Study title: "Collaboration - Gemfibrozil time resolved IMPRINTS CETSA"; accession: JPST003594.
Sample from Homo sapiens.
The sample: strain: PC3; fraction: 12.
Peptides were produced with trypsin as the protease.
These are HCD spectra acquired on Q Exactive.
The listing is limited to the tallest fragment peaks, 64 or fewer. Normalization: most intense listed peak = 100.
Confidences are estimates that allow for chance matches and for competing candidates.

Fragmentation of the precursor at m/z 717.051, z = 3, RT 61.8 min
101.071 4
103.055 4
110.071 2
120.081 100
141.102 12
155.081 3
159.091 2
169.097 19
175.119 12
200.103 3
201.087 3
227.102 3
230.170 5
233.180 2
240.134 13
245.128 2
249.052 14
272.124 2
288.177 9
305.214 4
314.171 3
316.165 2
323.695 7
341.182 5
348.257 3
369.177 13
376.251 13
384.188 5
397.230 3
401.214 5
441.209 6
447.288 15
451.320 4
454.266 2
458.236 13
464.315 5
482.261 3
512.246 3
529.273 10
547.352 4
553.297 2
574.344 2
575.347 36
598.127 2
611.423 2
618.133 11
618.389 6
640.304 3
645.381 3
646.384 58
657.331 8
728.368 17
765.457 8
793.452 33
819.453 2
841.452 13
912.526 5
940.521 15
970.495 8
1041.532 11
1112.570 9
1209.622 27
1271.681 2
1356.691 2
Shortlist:
- [TMTpro]-AAQAFFPAAELAQAGPER [0.99]
Modified residues: a TMTpro tag on the N-terminus
Formula: C91[13C]7H150N24[15N]2O28
Calculated monoisotopic mass: 2148.1288 Da
Intensity explained: 86%
Backbone bonds with an ion: 16 of 17
Protein match: SCRIB overlapping open reading frame protein (SCRIB, C0HLS1)
Residues: 76-93
Ion assignments: 101.071: Q immonium; 120.081: F immonium; 141.102: internal PA-CO; 155.081: internal GP; 169.097: internal PA; 175.119: y1; 200.103: internal AQ; 201.087: internal AE; 227.102: internal PE; 240.134: internal PAA; 245.128: internal FP; 272.124: internal AAE; 305.214: intact tag; 314.171: internal AEL; 316.165: internal FPA; 348.257: a1; 369.177: internal PAAE; 376.251: b1; 384.188: y3-NH3; 401.214: y3; 441.209: y4-NH3; 447.288: b2; 458.236: y4; 482.261: internal PAAEL; 512.246: y5-NH3; 529.273: y5; 547.352: a3; 553.297: internal PAAELA; 575.347: b3; 618.389: a4; 640.304: y6-NH3; 646.384: b4; 657.331: y6; 728.368: y7; 765.457: a5; 793.452: b5; 841.452: y8; 912.526: a6; 940.521: b6; 970.495: y9; 1041.532: y10; 1112.570: y11; 1209.622: y12; 1356.691: y13